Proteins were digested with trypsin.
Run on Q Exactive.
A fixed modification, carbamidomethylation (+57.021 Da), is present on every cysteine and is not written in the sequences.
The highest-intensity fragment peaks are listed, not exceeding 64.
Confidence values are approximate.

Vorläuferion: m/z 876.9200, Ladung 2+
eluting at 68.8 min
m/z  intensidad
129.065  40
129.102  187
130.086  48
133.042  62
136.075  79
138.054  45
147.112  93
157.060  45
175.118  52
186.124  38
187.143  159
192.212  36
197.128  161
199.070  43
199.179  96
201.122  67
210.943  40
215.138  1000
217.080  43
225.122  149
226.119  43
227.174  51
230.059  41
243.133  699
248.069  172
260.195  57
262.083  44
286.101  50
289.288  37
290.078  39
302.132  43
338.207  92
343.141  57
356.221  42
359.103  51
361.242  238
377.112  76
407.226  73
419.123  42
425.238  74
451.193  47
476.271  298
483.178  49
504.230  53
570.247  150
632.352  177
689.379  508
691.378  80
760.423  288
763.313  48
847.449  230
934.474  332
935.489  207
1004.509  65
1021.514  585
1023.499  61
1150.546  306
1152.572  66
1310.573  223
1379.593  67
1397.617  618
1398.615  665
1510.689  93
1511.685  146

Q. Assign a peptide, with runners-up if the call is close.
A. EIISCESSSAGGVDTLK
Match confidence: 0.99

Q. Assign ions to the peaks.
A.
* 129.065 = int AG
* 129.102 = y1-H2O
* 130.086 = y1-NH3
* 133.042 = immonium C(cam)
* 147.112 = y1
* 199.070 = int ES-H2O
* 199.179 = int II-CO
* 201.122 = int IS
* 215.138 = a2
* 217.080 = int ES
* 225.122 = b2-H2O
* 227.174 = int II
* 230.059 = int SC-H2O
* 243.133 = b2
* 248.069 = int SC
* 260.195 = y2
* 262.083 = int CE-CO
* 290.078 = int CE
* 338.207 = b3-H2O
* 356.221 = b3
* 361.242 = y3
* 377.112 = int SCE
* 425.238 = b4-H2O
* 476.271 = y4
* 632.352 = y6
* 689.379 = y7
* 760.423 = y8
* 847.449 = y9
* 934.474 = y10
* 1004.509 = y11-NH3
* 1021.514 = y11
* 1150.546 = y12
* 1310.573 = y13
* 1379.593 = y14-H2O
* 1397.617 = y14
* 1398.615 = y14 M+1
* 1510.689 = y15
* 1511.685 = y15 M+1

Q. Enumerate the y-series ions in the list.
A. y1, y2, y3, y4, y6, y7, y8, y9, y10, y11, y12, y13, y14 and y15.

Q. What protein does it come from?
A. CAND1 (MEDL_44298, A0A8S3TDR3), residues 918 to 934.

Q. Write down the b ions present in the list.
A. b2 and b3.

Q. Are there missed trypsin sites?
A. No site was missed.